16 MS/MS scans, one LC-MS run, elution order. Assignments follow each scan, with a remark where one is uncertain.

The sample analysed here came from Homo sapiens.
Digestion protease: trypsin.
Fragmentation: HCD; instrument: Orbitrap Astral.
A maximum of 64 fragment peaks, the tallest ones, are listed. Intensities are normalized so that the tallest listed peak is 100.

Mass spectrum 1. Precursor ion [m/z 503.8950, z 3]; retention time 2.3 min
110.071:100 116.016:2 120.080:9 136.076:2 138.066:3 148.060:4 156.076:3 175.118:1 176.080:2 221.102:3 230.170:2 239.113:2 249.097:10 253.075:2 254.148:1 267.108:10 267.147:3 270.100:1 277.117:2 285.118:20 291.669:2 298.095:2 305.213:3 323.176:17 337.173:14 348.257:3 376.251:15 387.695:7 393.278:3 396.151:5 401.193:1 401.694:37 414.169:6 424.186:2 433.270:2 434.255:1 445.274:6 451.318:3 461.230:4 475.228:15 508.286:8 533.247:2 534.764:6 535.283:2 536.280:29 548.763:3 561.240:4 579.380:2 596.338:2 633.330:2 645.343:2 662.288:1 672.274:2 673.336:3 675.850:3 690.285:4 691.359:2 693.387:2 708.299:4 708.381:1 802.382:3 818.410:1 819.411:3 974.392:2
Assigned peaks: 148.060 = y1, 285.118 = y2, 708.299 = y5, 974.392 = y7, 376.251 = b1, 536.280 = b2, 673.336 = b3, 337.173 = b3^2, 802.382 = b4, 401.694 = b4^2, 475.228 = b5^2, 548.763 = b6^2, 267.108 = y2-H2O, 396.151 = y3-H2O, 690.285 = y5-H2O, 348.257 = a1, 508.286 = a2, 645.343 = a3, 270.100 = internal C[Carbamidomethyl]H-CO, 277.117 = internal EF, 298.095 = internal C[Carbamidomethyl]H, 424.186 = internal EFF, 561.240 = internal HEFF, 110.071 = imm. H, 120.080 = imm. F, 305.213 = whole tag
Candidate: [TMTpro]-AC[Carbamidomethyl]HEFFEHE (99%)
Modified residues: a TMTpro tag on the N-terminus and carbamidomethylation on C2
Bond coverage: 8 of 8

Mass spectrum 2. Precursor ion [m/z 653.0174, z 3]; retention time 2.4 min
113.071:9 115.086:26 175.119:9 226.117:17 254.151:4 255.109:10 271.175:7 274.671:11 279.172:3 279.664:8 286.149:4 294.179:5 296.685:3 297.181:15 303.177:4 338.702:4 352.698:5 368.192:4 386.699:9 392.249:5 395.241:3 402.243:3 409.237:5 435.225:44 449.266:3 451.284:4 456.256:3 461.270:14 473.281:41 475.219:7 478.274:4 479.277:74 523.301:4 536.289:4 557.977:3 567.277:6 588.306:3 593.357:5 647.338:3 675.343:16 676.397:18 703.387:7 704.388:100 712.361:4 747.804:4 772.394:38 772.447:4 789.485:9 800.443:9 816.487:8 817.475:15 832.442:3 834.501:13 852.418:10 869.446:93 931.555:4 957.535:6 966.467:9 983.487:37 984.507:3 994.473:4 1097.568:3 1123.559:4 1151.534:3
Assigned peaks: 175.119 = y1, 303.177 = y2, 402.243 = y3, 473.281 = y4, 588.306 = y5, 675.343 = y6, 772.394 = y7, 386.699 = y7^2, 869.446 = y8, 435.225 = y8^2, 392.249 = b1, 479.277 = b2, 704.388 = b4, 817.475 = b5, 286.149 = y2-NH3, 456.256 = y4-NH3, 852.418 = y8-NH3, 966.467 = y9-H2O, 1123.559 = y10-NH3, 461.270 = b2-H2O, 800.443 = b5-NH3, 536.289 = b7-NH3^2, 451.284 = a2, 676.397 = a4, 647.338 = prec-NH3^3, 226.117 = internal PQ, 567.277 = internal PPSDAV
Candidate: [TMTpro]-SSPQIRN[Deamidated]PPSDAVQR (85%); else something else (15%)
Modified residues: a TMTpro tag on the N-terminus and deamidation on N7
Bond coverage: 12 of 14

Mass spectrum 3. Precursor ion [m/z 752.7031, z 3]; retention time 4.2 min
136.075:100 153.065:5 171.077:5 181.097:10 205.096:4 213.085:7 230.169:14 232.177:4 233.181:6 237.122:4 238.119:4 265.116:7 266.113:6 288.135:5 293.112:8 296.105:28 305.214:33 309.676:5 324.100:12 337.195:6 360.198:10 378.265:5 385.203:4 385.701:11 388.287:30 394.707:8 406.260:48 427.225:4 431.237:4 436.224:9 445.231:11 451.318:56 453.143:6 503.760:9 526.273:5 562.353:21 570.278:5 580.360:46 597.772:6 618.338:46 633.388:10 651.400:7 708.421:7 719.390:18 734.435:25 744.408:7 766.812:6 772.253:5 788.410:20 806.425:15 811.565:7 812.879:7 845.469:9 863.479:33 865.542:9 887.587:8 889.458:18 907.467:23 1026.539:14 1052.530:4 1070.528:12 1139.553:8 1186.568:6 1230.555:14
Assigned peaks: 451.318 = y1, 580.360 = y2, 651.400 = y3, 734.435 = y4, 863.479 = y5, 1026.539 = y6, 1186.568 = y7, 406.260 = b1, 618.338 = b3, 719.390 = b4, 806.425 = b5, 907.467 = b6, 1070.528 = b7, 1230.555 = b8, 562.353 = y2-H2O, 633.388 = y3-H2O, 845.469 = y5-H2O, 788.410 = b5-H2O, 889.458 = b6-H2O, 1052.530 = b7-H2O, 378.265 = a1, 213.085 = internal PD, 237.122 = internal TY-CO, 265.116 = internal TY, 293.112 = internal YE, 296.105 = internal YC[Carbamidomethyl]-CO, 324.100 = internal YC[Carbamidomethyl], 453.143 = internal C[Carbamidomethyl]YE, 136.075 = imm. Y, 305.214 = whole tag
Candidate: [TMTpro]-TPDTSTYC[Carbamidomethyl]YET[Dehydrated]AEK[TMTpro] (85%); else something else (15%)
Modified residues: a TMTpro tag on the N-terminus, carbamidomethylation on C8, dehydration on T11 and a TMTpro tag on K14
Bond coverage: 12 of 13

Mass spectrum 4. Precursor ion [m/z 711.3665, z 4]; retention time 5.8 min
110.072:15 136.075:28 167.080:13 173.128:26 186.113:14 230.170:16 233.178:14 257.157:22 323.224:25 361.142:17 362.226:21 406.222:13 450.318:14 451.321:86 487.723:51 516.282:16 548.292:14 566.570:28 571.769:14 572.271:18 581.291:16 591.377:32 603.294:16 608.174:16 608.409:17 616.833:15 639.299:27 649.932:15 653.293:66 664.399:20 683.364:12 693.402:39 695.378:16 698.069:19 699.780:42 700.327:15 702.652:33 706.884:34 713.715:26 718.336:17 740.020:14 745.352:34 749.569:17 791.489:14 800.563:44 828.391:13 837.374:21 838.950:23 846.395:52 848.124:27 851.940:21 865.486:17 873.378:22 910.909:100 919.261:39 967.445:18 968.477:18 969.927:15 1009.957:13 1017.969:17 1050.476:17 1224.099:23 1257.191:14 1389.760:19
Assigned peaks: 451.321 = y1, 837.374 = b4, 487.723 = b5^2, 571.769 = b7^2, 653.293 = b8^2, 745.352 = b10^2, 846.395 = b12^2, 910.909 = b13^2, 967.445 = b14^2, 1017.969 = b15^2, 516.282 = internal PAYLA, 110.072 = imm. H, 136.075 = imm. Y, 572.271 = b7^2 iso1
Candidate: [TMTpro]-C[Carbamidomethyl]NEEHPAYLASDEITTVRK[TMTpro] with an M+1 precursor (90%)
Modified residues: a TMTpro tag on the N-terminus, carbamidomethylation on C1 and a TMTpro tag on K19
Bond coverage: 10 of 18

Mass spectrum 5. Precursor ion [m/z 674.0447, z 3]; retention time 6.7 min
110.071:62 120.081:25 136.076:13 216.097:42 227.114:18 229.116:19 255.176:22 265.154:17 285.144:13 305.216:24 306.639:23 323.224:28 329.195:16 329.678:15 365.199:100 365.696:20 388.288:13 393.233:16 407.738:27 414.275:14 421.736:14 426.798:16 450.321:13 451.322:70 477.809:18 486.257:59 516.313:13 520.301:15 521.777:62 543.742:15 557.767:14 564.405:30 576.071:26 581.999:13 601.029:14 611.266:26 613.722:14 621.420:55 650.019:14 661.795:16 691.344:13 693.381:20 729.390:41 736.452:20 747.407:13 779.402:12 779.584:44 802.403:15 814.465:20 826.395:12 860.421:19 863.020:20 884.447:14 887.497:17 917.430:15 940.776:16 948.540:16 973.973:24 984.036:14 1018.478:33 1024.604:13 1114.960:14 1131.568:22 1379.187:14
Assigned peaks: 451.322 = y1, 564.405 = y2, 621.420 = y3, 736.452 = y4, 265.154 = b2^2, 329.678 = b3^2, 729.390 = b4, 365.199 = b4^2, 421.736 = b5^2, 486.257 = b6^2, 521.777 = b7^2, 516.313 = y7-H2O^2, 691.344 = b10-H2O^2, 414.275 = a1, 110.071 = imm. H, 305.216 = whole tag
Candidate: [TMTpro]-HSEALEALEN[Deamidated]GIK[TMTpro] (90%)
Modified residues: a TMTpro tag on the N-terminus, deamidation on N10 and a TMTpro tag on K13
Bond coverage: 10 of 12

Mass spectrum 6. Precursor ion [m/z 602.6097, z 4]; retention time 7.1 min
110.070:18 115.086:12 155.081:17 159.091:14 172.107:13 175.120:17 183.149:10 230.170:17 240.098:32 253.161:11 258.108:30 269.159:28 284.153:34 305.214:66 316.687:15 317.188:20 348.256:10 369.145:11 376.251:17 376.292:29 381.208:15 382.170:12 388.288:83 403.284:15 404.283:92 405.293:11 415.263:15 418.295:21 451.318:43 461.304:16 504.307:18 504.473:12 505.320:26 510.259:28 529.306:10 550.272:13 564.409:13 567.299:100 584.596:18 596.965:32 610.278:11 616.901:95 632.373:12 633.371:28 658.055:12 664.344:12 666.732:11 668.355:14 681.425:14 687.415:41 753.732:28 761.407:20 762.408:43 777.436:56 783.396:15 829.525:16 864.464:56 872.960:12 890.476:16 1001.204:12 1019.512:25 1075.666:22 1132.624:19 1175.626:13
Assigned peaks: 175.120 = y1, 567.299 = y5, 284.153 = y5^2, 777.436 = y7, 864.464 = y8, 404.283 = b1, 687.415 = b3, 616.901 = b5^2, 550.272 = y5-NH3, 376.292 = a1, 829.525 = internal PWLK[TMTpro], 110.070 = imm. H, 159.091 = imm. W, 305.214 = whole tag
Candidate: [TMTpro]-VPWLK[TMTpro]PGRSPLPSHAR with an M+1 precursor (75%); else something else (25%)

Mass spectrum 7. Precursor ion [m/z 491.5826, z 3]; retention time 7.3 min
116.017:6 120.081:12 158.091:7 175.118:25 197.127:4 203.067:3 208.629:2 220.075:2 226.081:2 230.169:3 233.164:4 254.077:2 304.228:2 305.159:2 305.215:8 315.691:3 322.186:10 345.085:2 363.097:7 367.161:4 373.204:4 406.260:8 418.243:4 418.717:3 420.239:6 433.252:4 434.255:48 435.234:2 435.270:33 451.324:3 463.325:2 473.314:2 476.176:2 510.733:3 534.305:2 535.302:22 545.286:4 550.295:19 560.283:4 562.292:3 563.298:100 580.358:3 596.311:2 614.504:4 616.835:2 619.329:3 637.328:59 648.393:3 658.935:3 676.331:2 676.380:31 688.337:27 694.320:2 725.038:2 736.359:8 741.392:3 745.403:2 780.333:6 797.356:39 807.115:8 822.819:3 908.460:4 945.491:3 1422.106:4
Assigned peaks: 175.118 = y1, 322.186 = y2, 435.270 = y3, 550.295 = y4, 637.328 = y5, 797.356 = y6, 434.255 = b1, 563.298 = b2, 676.380 = b3, 158.091 = y1-NH3, 305.159 = y2-NH3, 418.243 = y3-NH3, 780.333 = y6-NH3, 545.286 = b2-H2O, 406.260 = a1, 535.302 = a2, 648.393 = a3, 203.067 = internal SD, 345.085 = internal C[Carbamidomethyl]SD-H2O, 363.097 = internal C[Carbamidomethyl]SD, 476.176 = internal LC[Carbamidomethyl]SD, 120.081 = imm. F, 305.215 = whole tag
Candidate: [TMTpro]-EELC[Carbamidomethyl]SDLFR (99%)
Modified residues: a TMTpro tag on the N-terminus and carbamidomethylation on C4
Bond coverage: 8 of 8

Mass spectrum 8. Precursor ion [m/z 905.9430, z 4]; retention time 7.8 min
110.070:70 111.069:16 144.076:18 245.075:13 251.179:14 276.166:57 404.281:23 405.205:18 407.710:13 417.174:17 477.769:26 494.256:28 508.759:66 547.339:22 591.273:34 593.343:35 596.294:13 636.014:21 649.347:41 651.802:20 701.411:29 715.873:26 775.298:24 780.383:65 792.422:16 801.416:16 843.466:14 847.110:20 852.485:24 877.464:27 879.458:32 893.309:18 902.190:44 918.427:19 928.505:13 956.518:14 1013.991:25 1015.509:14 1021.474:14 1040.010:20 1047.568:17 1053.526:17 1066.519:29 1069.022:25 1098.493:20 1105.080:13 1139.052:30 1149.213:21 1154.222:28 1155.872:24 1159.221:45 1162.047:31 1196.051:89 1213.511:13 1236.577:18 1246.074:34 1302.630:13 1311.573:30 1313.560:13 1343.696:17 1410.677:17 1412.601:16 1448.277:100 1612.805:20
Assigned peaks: 276.166 = y2, 405.205 = y3, 591.273 = y5, 1098.493 = y9, 1213.511 = y10, 1196.051 = y18^2, 649.347 = b3, 780.383 = b4, 879.458 = b5, 508.759 = b6^2, 1343.696 = b9, 1236.577 = y19-H2O^2, 110.070 = imm. H
Candidate: [TMTpro]-SQEMVHLVN[Deamidated]K[TMTpro]ESSETPDQFMTADETR with an M+2 precursor (85%); else something else (15%)
Modified residues: a TMTpro tag on the N-terminus, deamidation on N9 and a TMTpro tag on K10
Bond coverage: 11 of 25

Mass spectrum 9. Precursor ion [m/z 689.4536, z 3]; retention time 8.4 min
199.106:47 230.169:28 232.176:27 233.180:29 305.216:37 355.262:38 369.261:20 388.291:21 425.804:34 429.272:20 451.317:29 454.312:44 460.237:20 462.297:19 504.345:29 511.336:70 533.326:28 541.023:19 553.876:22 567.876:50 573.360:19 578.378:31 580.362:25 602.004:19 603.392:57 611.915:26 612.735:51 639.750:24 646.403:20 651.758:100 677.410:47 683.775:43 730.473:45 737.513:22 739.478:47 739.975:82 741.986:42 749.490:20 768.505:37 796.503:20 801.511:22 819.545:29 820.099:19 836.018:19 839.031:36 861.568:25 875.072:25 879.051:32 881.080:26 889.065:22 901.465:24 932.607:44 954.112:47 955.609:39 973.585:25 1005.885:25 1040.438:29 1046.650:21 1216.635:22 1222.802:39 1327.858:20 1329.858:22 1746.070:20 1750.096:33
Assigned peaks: 429.272 = y4, 861.568 = y5, 932.607 = y6, 580.362 = y8^2, 737.513 = b1, 369.261 = b1^2, 425.804 = b2^2, 454.312 = b3^2, 511.336 = b4^2, 567.876 = b5^2, 603.392 = b6^2, 819.545 = b7^2, 683.775 = prec-NH3^3, 730.473 = internal K[TMTpro]PTV, 305.216 = whole tag
Candidate: [TMTpro]-K[TMTpro]LGNLAK[TMTpro]PTVI (99%)
Modified residues: a TMTpro tag on the N-terminus, a TMTpro tag on K1 and a TMTpro tag on K7
Bond coverage: 7 of 10

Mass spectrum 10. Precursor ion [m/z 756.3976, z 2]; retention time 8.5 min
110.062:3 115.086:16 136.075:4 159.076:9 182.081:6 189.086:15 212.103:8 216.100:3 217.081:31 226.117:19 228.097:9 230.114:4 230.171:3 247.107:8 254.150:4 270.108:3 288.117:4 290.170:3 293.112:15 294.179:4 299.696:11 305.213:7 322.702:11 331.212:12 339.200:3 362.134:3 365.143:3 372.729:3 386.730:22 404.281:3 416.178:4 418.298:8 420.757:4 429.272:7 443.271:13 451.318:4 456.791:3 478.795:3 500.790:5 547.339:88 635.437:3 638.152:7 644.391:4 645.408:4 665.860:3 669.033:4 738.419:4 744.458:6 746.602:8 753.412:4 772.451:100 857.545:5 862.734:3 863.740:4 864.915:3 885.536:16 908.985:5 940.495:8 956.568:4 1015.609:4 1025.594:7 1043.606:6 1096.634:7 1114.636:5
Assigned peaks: 182.081 = y1, 418.298 = b1, 547.339 = b2, 644.391 = b3, 772.451 = b4, 885.536 = b5, 956.568 = b6, 1043.606 = b7, 1114.636 = b8, 293.112 = y2-H2O, 1025.594 = b7-H2O, 1096.634 = b8-H2O, 744.458 = a4, 857.545 = a5, 1015.609 = a7, 159.076 = internal AS, 189.086 = internal SE-CO, 212.103 = internal ASA-H2O, 217.081 = internal SE, 226.117 = internal PQ, 230.114 = internal ASA, 270.108 = internal ASE-H2O, 288.117 = internal ASE, 339.200 = internal PQI, 136.075 = imm. Y, 305.213 = whole tag
Candidate: [TMTpro]-LEPQIASASEY (99%)
Modified residues: a TMTpro tag on the N-terminus
Bond coverage: 9 of 10

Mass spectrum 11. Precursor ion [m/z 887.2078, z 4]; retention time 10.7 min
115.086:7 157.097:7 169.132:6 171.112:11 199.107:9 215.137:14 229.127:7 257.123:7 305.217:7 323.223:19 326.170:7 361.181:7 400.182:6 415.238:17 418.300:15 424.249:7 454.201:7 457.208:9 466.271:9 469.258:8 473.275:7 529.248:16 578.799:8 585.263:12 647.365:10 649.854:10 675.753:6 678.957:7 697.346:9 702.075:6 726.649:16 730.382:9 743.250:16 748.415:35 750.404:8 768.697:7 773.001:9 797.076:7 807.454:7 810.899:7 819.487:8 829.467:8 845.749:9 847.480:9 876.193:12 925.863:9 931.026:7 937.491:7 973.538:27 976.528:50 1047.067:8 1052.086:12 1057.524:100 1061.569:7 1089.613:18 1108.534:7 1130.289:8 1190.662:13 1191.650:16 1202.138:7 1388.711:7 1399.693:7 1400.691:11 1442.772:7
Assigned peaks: 361.181 = y3, 730.382 = y6, 1057.524 = y9, 578.799 = y10^2, 1399.693 = y13, 418.300 = b1, 647.365 = b3, 748.415 = b4, 847.480 = b5, 976.528 = b6, 1089.613 = b7, 1190.662 = b8, 829.467 = b5-H2O, 819.487 = a5, 400.182 = internal PTSN, 585.263 = internal PTSNGQ, 697.346 = internal PTEQLQ, 1400.691 = y13 iso1
Candidate: [TMTpro]-IDNTVEITPTSNGQVGTLGDAVPTEQLQGER with an M+2 precursor (90%)
Modified residues: a TMTpro tag on the N-terminus
Bond coverage: 12 of 30

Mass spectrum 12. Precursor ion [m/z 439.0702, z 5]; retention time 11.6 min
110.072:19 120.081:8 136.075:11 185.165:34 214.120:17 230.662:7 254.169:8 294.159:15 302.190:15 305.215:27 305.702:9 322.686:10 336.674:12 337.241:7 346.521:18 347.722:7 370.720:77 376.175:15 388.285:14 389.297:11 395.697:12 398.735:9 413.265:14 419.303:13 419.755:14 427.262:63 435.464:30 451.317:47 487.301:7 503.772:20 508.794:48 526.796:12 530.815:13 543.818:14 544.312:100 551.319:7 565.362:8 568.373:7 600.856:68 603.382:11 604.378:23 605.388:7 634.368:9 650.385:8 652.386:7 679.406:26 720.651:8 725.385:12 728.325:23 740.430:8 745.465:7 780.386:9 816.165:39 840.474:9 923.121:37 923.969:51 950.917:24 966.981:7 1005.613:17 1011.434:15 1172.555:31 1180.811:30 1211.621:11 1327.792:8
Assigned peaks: 451.317 = y1, 565.362 = y2, 679.406 = y3, 603.382 = b3, 740.430 = b4, 370.720 = b4^2, 427.262 = b5^2, 508.794 = b6^2, 544.312 = b7^2, 600.856 = b8^2, 650.385 = b9^2, 487.301 = y6-NH3^2, 435.464 = prec-NH3^5, 110.072 = imm. H, 136.075 = imm. Y, 305.215 = whole tag
Candidate: [TMTpro]-GLQHLYALVLVNNK[TMTpro] with an M+1 precursor (99%)
Modified residues: a TMTpro tag on the N-terminus and a TMTpro tag on K14
Bond coverage: 10 of 13

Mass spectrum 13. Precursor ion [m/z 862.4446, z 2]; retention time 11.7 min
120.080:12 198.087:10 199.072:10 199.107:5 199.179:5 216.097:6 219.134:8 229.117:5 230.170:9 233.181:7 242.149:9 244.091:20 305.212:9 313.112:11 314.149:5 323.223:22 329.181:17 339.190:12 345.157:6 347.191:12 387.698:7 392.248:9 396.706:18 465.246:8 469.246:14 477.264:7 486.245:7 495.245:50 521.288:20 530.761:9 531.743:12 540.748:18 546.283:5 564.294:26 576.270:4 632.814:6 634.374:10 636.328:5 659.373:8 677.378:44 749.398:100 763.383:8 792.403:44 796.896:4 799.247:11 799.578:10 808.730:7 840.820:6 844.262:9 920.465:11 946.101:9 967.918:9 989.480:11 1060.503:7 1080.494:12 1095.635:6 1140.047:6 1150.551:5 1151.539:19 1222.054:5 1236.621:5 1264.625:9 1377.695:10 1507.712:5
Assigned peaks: 219.134 = y2, 347.191 = y3, 477.264 = b2, 564.294 = b3, 677.378 = b4, 792.403 = b5, 920.465 = b6, 1080.494 = b7, 1151.539 = b8, 1264.625 = b9, 1377.695 = b10, 329.181 = y3-H2O, 546.283 = b3-H2O, 659.373 = b4-H2O, 1236.621 = a9, 345.157 = internal C[Carbamidomethyl]AL, 305.212 = whole tag
Candidate: [TMTpro]-GDSIDQC[Carbamidomethyl]ALIQSI (99%)
Modified residues: a TMTpro tag on the N-terminus and carbamidomethylation on C7
Bond coverage: 10 of 12

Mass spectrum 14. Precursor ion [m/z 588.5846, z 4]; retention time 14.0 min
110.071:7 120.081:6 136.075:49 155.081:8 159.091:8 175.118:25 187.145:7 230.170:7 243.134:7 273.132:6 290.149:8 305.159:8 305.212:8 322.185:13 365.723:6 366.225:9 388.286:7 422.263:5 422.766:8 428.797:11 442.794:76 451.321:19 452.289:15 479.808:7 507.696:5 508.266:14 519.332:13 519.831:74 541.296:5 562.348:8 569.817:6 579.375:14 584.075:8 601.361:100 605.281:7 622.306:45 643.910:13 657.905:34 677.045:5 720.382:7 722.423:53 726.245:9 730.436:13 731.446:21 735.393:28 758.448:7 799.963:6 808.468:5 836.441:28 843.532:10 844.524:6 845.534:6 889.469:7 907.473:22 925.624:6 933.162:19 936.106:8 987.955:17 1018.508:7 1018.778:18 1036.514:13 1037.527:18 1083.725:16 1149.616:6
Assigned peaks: 175.118 = y1, 322.185 = y2, 508.266 = y3, 622.306 = y4, 735.393 = y5, 836.441 = y6, 907.473 = y7, 1036.514 = y8, 1149.616 = y9, 442.794 = b2^2, 519.831 = b4^2, 601.361 = b5^2, 657.905 = b6^2, 722.423 = b7^2, 808.468 = b9^2, 305.159 = y2-NH3, 605.281 = y4-NH3, 889.469 = y7-H2O, 1018.508 = y8-H2O, 799.963 = b9-NH3^2, 584.075 = prec-NH3^4, 155.081 = internal PG, 243.134 = internal LE, 120.081 = imm. F, 136.075 = imm. Y, 159.091 = imm. W, 305.212 = whole tag
Candidate: [TMTpro]-FK[TMTpro]PGYLEATLNWFR with an M+1 precursor (99%)
Modified residues: a TMTpro tag on the N-terminus and a TMTpro tag on K2
Bond coverage: 11 of 13

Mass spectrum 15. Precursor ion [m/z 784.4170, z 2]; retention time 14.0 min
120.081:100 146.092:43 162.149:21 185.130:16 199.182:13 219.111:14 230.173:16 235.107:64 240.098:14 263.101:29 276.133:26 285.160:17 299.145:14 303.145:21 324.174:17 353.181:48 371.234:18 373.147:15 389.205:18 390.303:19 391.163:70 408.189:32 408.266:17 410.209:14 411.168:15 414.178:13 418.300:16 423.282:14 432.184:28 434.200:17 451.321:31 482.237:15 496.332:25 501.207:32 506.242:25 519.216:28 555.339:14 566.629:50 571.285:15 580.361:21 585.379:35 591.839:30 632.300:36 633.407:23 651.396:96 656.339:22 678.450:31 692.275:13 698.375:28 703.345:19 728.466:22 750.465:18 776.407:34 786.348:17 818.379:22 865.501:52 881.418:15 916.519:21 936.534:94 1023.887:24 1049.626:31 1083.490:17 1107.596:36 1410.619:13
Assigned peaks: 451.321 = y1, 580.361 = y2, 651.396 = y3, 750.465 = y4, 865.501 = y5, 936.534 = y6, 1049.626 = y7, 263.101 = b2, 391.163 = b3, 519.216 = b4, 632.300 = b5, 703.345 = b6, 818.379 = b7, 373.147 = b3-H2O, 501.207 = b4-H2O, 235.107 = a2, 185.130 = internal LA, 276.133 = internal FQ, 120.081 = imm. F
Candidate: DFQQLADVAEK[TMTpro] (99%)
Modified residues: a TMTpro tag on K11
Bond coverage: 9 of 10

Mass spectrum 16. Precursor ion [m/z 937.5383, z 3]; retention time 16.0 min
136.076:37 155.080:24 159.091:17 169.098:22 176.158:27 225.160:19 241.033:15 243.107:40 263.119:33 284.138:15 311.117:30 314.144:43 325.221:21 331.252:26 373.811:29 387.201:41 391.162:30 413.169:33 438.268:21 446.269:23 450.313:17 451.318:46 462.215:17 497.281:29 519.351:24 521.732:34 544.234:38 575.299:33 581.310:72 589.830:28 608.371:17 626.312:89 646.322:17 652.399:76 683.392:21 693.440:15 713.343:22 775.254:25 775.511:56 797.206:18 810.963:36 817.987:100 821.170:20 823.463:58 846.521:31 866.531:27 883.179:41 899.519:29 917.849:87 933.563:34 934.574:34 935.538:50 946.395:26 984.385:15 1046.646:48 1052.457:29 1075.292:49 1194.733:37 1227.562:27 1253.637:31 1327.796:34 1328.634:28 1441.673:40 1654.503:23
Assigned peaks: 451.318 = y1, 775.511 = y4, 933.563 = y6, 1046.646 = y7, 652.399 = b3, 823.463 = b5, 934.574 = y6 iso1
Candidate: [TMTpro]-VTFNGLNQMIVIELGTNPLK[TMTpro] with an M+1 precursor (50%); else something else (50%)